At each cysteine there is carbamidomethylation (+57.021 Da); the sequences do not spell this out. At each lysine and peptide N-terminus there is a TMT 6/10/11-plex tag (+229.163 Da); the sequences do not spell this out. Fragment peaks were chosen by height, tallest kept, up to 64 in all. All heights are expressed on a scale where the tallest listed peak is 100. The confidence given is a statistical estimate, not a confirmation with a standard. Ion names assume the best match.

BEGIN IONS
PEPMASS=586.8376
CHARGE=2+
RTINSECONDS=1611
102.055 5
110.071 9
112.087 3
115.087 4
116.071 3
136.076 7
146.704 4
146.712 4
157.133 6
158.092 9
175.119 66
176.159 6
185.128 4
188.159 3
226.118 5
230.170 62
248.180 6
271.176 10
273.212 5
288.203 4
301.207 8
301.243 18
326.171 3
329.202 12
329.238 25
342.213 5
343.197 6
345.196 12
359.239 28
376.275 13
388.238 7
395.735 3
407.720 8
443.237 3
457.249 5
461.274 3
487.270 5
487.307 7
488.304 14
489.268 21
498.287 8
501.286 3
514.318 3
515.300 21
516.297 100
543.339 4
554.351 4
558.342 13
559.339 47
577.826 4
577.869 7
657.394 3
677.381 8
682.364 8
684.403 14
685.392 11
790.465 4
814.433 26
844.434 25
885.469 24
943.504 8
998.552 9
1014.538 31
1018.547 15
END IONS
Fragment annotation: 102.055: Imm-E | 112.087: Imm-R-NH3 | 158.092: y1-NH3 | 175.119: y1 | 230.170: whole tag | 271.176: y2-NH3 | 288.203: y2 | 301.243: a1 | 326.171: int PVE | 329.238: b1 | 342.213: y3-NH3 | 359.239: y3 | 461.274: a2 | 489.268: b2 | 577.826: p-H2O++ | 657.394: a4 | 684.403: y6 | 685.392: b4 | 814.433: b5 | 844.434: y7 | 885.469: b6 | 998.552: b7
Peptide call: VCPVEAIR - 99%
Calculated monoisotopic mass: 1171.6586 Da | Mass error: +1.7 ppm | Bonds covered: 6 of 7 | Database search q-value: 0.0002 | Protein: Disulfide reductase (DQK91_21720, A0A6P1ZBR9) | Order taken from the database: P3-V4

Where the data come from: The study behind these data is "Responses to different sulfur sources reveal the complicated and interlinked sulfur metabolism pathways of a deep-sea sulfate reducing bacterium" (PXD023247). The sample under study is from Oceanidesulfovibrio marinus. Recorded for this sample: run type: fraction series; strain: CS1; material: cells. Proteins were subjected to digestion with trypsin. Spectra were recorded on Q Exactive Plus using HCD fragmentation.